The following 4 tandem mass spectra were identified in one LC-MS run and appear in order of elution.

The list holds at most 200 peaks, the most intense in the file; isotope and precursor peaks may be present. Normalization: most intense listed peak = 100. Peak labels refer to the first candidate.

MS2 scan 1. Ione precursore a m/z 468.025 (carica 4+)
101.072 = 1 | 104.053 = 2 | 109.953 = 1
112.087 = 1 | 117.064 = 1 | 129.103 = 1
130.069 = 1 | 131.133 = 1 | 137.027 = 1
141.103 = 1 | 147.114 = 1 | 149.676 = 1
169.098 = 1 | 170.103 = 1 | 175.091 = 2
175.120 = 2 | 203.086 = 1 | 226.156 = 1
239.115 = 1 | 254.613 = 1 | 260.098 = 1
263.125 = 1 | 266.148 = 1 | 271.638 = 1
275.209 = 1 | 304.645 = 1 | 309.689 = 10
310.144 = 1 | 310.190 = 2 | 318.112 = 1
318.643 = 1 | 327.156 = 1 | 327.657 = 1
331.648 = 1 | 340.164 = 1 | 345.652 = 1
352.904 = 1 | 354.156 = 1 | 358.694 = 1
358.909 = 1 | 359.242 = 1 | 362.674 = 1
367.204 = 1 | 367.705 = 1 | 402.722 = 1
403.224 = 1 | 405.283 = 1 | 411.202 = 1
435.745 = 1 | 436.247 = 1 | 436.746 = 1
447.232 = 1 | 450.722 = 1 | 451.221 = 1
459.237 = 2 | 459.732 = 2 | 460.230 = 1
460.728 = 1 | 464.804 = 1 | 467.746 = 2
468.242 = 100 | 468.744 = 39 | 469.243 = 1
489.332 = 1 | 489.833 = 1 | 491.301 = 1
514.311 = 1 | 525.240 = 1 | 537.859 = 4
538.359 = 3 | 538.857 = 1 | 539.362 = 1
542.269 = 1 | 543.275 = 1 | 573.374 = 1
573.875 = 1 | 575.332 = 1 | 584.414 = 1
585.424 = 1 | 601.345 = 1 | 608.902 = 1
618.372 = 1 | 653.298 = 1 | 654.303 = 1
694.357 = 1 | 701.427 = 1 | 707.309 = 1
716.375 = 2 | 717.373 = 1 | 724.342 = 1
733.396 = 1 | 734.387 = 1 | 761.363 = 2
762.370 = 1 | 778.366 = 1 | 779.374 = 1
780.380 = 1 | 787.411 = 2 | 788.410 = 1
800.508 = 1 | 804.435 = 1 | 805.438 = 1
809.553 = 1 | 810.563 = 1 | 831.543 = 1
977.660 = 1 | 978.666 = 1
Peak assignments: 537.859 -> y10^2, 538.359 -> y10^2 isotope, 129.103 -> y1-H2O, 489.332 -> y9^2, 653.298 -> b6, 573.374 -> y11^2, 358.909 -> y10^3, 977.660 -> y9, 525.240 -> b5, 327.156 -> b6^2, 489.833 -> y9^2 isotope, 809.553 -> y7, 538.857 -> y10^2 2nd isotope, 318.643 -> b6-NH3^2, 362.674 -> b7^2, 340.164 -> b3, 147.114 -> y1, 978.666 -> y9 isotope, 101.072 -> immonium Q, 239.115 -> b2, 263.125 -> b5^2, 654.303 -> b6 isotope, 584.414 -> y5, 359.242 -> y10^3 isotope, 573.875 -> y11^2 isotope, 405.283 -> y7^2, 539.362 -> y10^2 3rd isotope, 327.657 -> b6^2 isotope, 608.902 -> y12^2, 275.209 -> y2, 411.202 -> b4, 707.309 -> b7-NH3, 491.301 -> internal-PPAPK, 724.342 -> b7, 354.156 -> b7-NH3^2, 810.563 -> y7 isotope, 254.613 -> b5-NH3^2
Candidate peptides:
#1 THTANQAAPPAPKPIVKK, near certain, 99%
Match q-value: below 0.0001
Likely interfering peptide: MADSSLRR, 2+, precursor 468.24. Ions: 175.120 -> y1, 203.086 -> b2, 318.112 -> b3, 618.372 -> y5, 733.396 -> y6, 761.363 -> b7, 804.435 -> y7

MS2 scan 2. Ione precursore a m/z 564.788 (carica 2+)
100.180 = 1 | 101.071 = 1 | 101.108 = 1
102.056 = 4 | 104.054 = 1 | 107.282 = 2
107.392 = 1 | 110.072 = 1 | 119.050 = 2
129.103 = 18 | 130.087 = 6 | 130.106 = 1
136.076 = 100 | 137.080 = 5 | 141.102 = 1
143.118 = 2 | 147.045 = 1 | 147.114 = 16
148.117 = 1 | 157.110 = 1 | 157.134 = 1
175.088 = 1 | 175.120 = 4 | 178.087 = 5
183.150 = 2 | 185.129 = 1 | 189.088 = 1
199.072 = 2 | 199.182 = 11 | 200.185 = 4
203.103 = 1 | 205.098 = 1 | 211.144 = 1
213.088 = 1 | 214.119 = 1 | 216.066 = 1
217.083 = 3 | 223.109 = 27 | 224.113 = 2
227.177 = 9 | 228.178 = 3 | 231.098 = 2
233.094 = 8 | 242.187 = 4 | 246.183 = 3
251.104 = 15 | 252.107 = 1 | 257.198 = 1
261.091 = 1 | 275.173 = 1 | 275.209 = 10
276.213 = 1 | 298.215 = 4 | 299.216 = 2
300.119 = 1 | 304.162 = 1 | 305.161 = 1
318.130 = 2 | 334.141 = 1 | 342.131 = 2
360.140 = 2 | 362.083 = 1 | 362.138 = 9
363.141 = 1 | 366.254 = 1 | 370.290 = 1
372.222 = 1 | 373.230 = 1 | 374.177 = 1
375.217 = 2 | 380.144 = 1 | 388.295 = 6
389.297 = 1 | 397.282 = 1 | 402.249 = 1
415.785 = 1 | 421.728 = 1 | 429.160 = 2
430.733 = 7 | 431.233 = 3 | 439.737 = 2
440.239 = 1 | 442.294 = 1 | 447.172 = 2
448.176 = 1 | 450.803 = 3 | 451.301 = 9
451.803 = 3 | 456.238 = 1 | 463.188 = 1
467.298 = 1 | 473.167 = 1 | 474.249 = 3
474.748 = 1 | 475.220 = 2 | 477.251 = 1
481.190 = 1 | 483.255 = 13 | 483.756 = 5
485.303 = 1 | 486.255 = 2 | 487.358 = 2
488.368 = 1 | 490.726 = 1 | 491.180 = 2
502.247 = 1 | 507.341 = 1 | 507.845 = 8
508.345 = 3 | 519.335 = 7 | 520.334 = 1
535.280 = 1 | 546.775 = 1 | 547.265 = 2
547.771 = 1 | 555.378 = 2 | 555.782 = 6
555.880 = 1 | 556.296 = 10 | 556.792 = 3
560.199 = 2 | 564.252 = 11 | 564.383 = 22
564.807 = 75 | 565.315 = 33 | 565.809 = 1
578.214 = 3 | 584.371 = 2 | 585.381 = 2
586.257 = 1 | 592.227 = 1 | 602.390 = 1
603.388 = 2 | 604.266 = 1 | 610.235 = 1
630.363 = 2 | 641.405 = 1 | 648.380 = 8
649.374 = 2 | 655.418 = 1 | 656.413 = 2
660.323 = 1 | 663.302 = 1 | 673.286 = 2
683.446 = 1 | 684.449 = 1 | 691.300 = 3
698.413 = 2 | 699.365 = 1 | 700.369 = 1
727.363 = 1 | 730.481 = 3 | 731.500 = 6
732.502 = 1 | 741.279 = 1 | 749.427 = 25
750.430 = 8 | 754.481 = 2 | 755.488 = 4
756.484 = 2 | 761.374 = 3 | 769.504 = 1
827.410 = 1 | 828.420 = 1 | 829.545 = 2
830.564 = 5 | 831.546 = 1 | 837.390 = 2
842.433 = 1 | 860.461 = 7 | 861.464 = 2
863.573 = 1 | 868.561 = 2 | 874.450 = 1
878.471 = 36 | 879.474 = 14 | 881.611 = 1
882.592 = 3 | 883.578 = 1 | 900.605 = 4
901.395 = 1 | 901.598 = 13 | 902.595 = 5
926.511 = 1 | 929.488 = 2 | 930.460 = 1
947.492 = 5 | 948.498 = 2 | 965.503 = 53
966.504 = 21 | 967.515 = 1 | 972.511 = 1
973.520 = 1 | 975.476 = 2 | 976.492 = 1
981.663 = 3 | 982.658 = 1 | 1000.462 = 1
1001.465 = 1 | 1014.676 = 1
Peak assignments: 136.076 -> immonium Y, 965.503 -> y8, 878.471 -> y7, 223.109 -> a2, 749.427 -> y6, 966.504 -> y8 isotope, 129.103 -> y1-H2O, 147.114 -> y1, 251.104 -> b2, 879.474 -> y7 isotope, 483.255 -> y8^2, 275.209 -> y2, 362.138 -> b3-H2O, 750.430 -> y6 isotope, 233.094 -> b2-H2O, 648.380 -> y5, 519.335 -> y4, 860.461 -> y7-H2O, 430.733 -> y7-H2O^2, 130.087 -> y1-NH3, 388.295 -> y3, 555.782 -> prec-H2O^2, 483.756 -> y8^2 isotope, 947.492 -> y8-H2O, 137.080 -> immonium Y isotope, 102.056 -> immonium E, 242.187 -> internal-LK, 431.233 -> y7-H2O^2 isotope, 217.083 -> internal-SE, 474.249 -> y8-H2O^2, 224.113 -> a2 isotope, 948.498 -> y8-H2O isotope, 861.464 -> y7-H2O isotope, 360.140 -> internal-ETE, 439.737 -> y7^2, 491.180 -> internal-ETEM, 342.131 -> internal-ETE-H2O, 199.072 -> internal-SE-H2O, 447.172 -> internal-SETE, 231.098 -> internal-ET, 630.363 -> y5-H2O, 318.130 -> internal-SET, 375.217 -> y6^2, 520.334 -> y4 isotope, 463.188 -> b4-H2O, 257.198 -> y2-H2O, 130.106 -> y1-H2O isotope, 189.088 -> internal-SE-CO, 380.144 -> b3, 148.117 -> y1 isotope, 474.748 -> y8-H2O^2 isotope, 276.213 -> y2 isotope, 610.235 -> b5, 592.227 -> b5-H2O, 363.141 -> b3-H2O isotope, 741.279 -> b6, 252.107 -> b2 isotope, 213.088 -> internal-ET-H2O, 440.239 -> y7^2 isotope, 104.054 -> immonium M, 389.297 -> y3 isotope, 373.230 -> internal-MLK, 967.515 -> y8 2nd isotope, 261.091 -> internal-EM, 101.108 -> immonium K, 300.119 -> internal-SET-H2O, 374.177 -> internal-EML, 448.176 -> internal-SETE isotope, 203.103 -> internal-ET-CO
Candidate peptides:
#1 YSETEMLKK, near certain, 99%
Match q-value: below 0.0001
Likely interfering peptide: LLAVKDKIVK, 2+, precursor 563.88. Ions: 227.177 -> b2, 246.183 -> y2, 298.215 -> b3, 397.282 -> b4, 602.390 -> y5, 730.481 -> y6

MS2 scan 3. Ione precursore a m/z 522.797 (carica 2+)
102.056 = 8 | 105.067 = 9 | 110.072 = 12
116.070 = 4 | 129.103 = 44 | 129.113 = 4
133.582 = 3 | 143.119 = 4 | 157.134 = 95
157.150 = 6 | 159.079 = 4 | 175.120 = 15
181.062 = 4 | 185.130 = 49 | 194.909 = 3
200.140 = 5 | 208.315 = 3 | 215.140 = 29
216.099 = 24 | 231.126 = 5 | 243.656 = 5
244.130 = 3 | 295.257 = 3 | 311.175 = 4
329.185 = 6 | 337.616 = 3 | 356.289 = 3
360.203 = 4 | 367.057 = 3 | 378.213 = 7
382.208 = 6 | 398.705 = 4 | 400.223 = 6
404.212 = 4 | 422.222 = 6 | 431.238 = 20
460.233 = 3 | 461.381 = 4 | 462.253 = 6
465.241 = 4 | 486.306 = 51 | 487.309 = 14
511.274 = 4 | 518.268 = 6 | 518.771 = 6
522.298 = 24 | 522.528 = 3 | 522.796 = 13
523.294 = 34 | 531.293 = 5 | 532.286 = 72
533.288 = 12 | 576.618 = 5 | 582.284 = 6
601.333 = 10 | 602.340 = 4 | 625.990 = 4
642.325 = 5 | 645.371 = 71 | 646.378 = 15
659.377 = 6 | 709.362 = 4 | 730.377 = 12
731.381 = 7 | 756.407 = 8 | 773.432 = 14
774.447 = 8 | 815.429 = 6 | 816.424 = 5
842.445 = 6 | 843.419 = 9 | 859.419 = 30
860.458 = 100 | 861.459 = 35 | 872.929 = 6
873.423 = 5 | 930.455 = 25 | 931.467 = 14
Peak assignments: 860.458 -> y8, 157.134 -> a2, 532.286 -> y5, 645.371 -> y6, 185.130 -> b2, 861.459 -> y8 isotope, 215.140 -> internal-LT, 216.099 -> internal-SQ, 431.238 -> y4, 646.378 -> y6 isotope, 175.120 -> y1, 773.432 -> y7, 522.796 -> prec^2, 533.288 -> y5 isotope, 756.407 -> y7-NH3, 378.213 -> y7-H2O^2, 842.445 -> y8-H2O, 422.222 -> y8-NH3^2, 329.185 -> internal-ISQ, 400.223 -> b4, 382.208 -> b4-H2O, 311.175 -> internal-ISQ-H2O, 129.113 -> immonium R, 360.203 -> y3
Candidate peptides:
#1 AISQLTANAR, near certain, 99%
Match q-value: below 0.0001
Likely interfering peptide: LAEEDPTIR, 2+, precursor 522.27. Ions: 486.306 -> y4, 601.333 -> y5, 730.377 -> y6, 859.419 -> y7, 930.455 -> y8

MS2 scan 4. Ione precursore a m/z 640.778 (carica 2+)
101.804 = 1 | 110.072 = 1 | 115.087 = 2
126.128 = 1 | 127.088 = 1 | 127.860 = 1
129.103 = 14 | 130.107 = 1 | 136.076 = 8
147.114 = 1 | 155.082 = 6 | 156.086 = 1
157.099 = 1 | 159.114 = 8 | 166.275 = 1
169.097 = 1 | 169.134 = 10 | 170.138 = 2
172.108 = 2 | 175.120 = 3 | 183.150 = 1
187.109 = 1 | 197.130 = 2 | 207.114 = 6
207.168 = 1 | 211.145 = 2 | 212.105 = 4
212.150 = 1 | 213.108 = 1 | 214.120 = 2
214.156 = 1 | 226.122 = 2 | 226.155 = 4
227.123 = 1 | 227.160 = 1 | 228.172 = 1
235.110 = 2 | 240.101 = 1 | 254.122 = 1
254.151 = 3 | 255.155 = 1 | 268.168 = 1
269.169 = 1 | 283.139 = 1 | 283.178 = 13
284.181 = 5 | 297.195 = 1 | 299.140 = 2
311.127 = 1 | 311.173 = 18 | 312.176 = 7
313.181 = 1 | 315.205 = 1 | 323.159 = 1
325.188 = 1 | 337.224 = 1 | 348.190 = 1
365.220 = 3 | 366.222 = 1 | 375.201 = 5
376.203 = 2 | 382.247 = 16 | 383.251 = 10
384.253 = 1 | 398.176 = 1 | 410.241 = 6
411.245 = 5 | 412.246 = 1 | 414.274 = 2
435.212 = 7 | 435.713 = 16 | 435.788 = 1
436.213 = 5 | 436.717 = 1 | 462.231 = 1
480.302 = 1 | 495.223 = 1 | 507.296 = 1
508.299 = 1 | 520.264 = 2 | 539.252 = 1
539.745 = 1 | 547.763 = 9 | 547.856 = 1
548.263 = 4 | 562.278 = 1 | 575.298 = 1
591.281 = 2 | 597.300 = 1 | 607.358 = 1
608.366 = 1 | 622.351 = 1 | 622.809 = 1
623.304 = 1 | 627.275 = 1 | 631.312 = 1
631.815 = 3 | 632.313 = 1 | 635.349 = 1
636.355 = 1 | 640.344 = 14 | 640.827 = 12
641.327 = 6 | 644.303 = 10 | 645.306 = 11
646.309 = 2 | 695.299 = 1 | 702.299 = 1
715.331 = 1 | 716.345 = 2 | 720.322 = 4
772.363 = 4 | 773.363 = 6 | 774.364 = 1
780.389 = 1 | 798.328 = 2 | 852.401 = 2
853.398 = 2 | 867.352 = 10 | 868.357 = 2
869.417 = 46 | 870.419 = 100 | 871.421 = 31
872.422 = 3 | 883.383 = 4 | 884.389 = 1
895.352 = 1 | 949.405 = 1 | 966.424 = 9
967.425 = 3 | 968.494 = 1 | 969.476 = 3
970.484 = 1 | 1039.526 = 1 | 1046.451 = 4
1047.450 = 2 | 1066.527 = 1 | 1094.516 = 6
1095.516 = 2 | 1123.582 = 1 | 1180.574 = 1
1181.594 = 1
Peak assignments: 129.103 -> y1-H2O, 136.076 -> immonium Y, 207.114 -> a2, 883.383 -> y8, 720.322 -> y7, 1046.451 -> y9, 235.110 -> b2, 591.281 -> y6, 1047.450 -> y9 isotope, 884.389 -> y8 isotope, 187.109 -> y2-NH3, 462.231 -> y5, 147.114 -> y1, 348.190 -> y4, 398.176 -> b3, 130.107 -> y1-H2O isotope
Candidate peptides:
#1 AYYYEENGSGK, very likely, 90%
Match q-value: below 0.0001
Likely interfering peptide: VGGPVPGAPGDAER, 2+, precursor 639.83. Ions: 157.099 -> b2, 175.120 -> y1, 214.120 -> b3, 311.173 -> b4, 375.201 -> y3, 410.241 -> b5, 507.296 -> b6, 644.303 -> y6, 772.363 -> y8, 869.417 -> y9, 968.494 -> y10

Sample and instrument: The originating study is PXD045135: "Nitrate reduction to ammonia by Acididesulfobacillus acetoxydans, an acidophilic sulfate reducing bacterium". Sample from Acididesulfobacillus acetoxydans. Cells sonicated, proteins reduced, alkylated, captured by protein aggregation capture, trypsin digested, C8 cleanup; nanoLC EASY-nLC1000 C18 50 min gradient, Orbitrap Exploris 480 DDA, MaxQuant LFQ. The sample: strain: DSM 29876; material: cells; medium: anoxic basal medium with glycerol and yeast extract; time: mid-exponential phase; treatment: nitrate as electron acceptor (20 mM nitrate). Protease for the digest: trypsin. The instrument in this experiment was Orbitrap Exploris 480; ions were fragmented by HCD.